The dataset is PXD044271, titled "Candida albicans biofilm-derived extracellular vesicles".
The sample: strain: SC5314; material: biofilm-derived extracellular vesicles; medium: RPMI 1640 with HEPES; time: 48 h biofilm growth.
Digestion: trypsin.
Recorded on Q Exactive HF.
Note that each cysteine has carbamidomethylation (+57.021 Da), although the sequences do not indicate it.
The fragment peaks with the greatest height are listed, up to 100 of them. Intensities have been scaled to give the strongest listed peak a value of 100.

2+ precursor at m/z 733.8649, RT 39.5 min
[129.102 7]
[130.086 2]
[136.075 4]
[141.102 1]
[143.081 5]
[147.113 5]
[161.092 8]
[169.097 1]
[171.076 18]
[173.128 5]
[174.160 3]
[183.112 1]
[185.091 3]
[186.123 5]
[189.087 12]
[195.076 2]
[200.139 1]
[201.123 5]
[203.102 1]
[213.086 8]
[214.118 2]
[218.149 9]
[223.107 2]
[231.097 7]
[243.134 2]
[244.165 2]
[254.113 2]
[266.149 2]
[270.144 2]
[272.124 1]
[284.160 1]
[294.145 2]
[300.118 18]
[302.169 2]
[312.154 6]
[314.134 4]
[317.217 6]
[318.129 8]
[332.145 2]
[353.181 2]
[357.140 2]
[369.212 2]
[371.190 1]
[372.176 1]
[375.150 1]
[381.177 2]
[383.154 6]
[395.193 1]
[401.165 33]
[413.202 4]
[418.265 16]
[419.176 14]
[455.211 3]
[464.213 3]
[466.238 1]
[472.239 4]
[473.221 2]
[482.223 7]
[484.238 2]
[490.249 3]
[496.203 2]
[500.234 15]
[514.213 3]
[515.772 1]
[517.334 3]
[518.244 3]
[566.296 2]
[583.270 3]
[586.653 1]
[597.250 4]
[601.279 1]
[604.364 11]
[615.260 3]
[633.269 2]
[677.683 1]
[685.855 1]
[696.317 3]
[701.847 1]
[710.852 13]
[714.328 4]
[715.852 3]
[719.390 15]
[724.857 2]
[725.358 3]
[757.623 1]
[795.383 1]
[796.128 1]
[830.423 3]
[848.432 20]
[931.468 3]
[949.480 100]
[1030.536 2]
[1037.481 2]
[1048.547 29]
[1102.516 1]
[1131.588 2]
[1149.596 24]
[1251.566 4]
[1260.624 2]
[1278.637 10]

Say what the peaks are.
147.113: y1 +K
218.149: y2 +A
317.217: y3 +V
418.265: y4 +T
517.334: y5 +V
604.364: y6 +S
719.390: y7 +D
848.432: y8 +E
949.480: y9 +T
1048.547: y10 +V
1149.596: y11 +T
1278.637: y12 +E
189.087: b2 +ST
318.129: b3 +E
419.176: b4 +T
518.244: b5 +V
129.102: y1-H2O
130.086: y1-NH3
200.139: y2-H2O
201.123: y2-NH3
830.423: y8-H2O
931.468: y9-H2O
466.238: y9-H2O^2+
1030.536: y10-H2O
515.772: y10-H2O^2+
1131.588: y11-H2O
566.296: y11-H2O^2+
1260.624: y12-H2O
171.076: b2-H2O
300.118: b3-H2O
401.165: b4-H2O
500.234: b5-H2O
601.279: b6-H2O
161.092: a2
490.249: a5
724.857: parent-H2O^2+
203.102: int TE-CO
213.086: int TE-H2O
231.097: int TE
284.160: int TVT-H2O
302.169: int TVT
314.134: int TET-H2O
332.145: int TET
725.358: parent-H2O^2+ iso1

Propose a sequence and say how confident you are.
STETVTEDSVTVAK (prob. 99%)

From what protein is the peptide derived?
Endoplasmic reticulum transmembrane protein (FOB64_004837, A0A8H6BXG9), residues 125 to 138.

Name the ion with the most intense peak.
m/z 949.480 represents y9, namely the last 9 residues (TEDSVTVAK), charge 1+.

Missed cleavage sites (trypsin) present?
No, none.

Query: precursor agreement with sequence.
Error in ppm: +0.3 (calculated m/z 733.8647).